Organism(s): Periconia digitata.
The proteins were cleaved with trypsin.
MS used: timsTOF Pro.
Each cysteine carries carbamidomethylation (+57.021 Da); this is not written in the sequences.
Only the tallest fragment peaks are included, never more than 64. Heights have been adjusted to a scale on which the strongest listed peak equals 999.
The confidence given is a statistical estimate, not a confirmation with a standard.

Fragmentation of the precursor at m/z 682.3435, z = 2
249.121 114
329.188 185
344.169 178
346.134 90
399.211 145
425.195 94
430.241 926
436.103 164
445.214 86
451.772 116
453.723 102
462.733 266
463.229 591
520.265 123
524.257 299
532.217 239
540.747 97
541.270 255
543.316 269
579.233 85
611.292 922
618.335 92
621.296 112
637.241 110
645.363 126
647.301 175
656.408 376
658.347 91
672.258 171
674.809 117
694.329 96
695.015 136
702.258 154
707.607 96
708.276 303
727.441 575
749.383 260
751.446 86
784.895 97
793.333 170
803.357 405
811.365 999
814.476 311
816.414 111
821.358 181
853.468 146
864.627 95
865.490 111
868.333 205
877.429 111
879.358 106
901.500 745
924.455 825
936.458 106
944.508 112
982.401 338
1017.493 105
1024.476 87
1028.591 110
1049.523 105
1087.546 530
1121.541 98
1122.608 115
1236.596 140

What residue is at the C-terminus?
Arginine (R)

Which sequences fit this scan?
EFGESSALLTPGR
Estimated probability: 0.99

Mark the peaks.
a2+ 249.12
y3+ 329.19
y4+ 430.24
y5+ 543.32
b6+ 637.24
y6+ 656.41
b7+ 708.28
y7+ 727.44
b8-H2O+ 803.36
y8+ 814.48
b8+ 821.36
y9+ 901.50
b10-H2O+ 1017.49
y11+ 1087.55

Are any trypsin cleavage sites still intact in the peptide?
Zero.